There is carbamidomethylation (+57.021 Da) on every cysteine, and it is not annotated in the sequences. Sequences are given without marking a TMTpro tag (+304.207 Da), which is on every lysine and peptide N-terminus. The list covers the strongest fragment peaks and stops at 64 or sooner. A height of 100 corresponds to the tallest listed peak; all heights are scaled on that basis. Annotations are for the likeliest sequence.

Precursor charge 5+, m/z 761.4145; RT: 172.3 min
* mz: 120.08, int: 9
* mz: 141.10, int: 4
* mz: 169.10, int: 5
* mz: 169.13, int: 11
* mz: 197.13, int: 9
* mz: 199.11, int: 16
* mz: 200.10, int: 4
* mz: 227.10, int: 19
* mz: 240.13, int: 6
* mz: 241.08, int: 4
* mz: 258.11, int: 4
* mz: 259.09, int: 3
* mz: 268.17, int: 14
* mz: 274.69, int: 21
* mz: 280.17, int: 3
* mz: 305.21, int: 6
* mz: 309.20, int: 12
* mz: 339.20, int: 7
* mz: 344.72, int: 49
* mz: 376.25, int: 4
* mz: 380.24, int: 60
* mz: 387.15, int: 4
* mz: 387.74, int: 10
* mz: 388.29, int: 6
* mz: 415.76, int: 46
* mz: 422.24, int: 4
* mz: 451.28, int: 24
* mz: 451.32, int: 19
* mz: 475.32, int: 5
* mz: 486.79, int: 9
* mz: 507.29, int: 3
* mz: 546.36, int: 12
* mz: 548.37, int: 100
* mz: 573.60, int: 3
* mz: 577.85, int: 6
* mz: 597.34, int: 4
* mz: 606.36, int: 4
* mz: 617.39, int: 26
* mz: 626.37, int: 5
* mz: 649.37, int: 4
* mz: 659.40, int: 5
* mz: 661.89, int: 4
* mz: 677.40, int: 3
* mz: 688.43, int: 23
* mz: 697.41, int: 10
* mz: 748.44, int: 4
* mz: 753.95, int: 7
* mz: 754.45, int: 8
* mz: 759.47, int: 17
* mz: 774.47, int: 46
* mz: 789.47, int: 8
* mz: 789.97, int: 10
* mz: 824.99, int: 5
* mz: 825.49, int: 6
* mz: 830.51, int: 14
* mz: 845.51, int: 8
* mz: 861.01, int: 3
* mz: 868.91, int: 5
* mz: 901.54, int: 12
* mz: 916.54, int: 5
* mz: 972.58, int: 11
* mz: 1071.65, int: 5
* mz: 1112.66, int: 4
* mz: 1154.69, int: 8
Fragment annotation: 451.32 y1 +K; 548.37 y2 +P; 274.69 y2++; 774.47 y4 +PE; 387.74 y4++; 845.51 y5 +A; 916.54 y6 +A; 1112.66 y8 +PV; 376.25 b1 +A; 475.32 b2 +V; 546.36 b3 +A; 617.39 b4 +A; 688.43 b5 +A; 759.47 b6 +A; 830.51 b7 +A; 901.54 b8 +A; 972.58 b9 +A; 1071.65 b10 +V; 659.40 y3-H2O; 1154.69 b11-H3PO4; 141.10 PA-CO internal; 169.10 PA internal; 169.13 PV-CO internal; 197.13 PV internal; 199.11 EP-CO internal; 200.10 AQ internal; 227.10 EP internal; 240.13 PAA internal; 241.08 EE-H2O internal; 258.11 QE internal; 259.09 EE internal; 268.17 PVA internal; 339.20 PVAA internal; 387.15 QEE internal; 305.21 cleaved tag
Match: AVAAAAAAAVT[Phospho]PAAIAAATTTLAQEEPVAAPEPK, confident, 99%
Calculated monoisotopic mass: 3802.0415 Da | Precursor mass error: -1.4 ppm | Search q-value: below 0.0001 | From protein: Serine/arginine repetitive matrix protein 1 (SRRM1, Q8IYB3) | Protein's organism: Homo sapiens | Precursor neutral mass: 3802.036 Da | Residues the ladder does not order: T11-E26, P27-V28, P31-E32

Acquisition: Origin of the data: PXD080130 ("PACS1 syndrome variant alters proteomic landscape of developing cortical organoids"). Sample organism: Homo sapiens. The sample: material: cortical organoids. Cleavage enzyme: trypsin. Fragmentation by HCD; spectra measured on Orbitrap Fusion Lumos.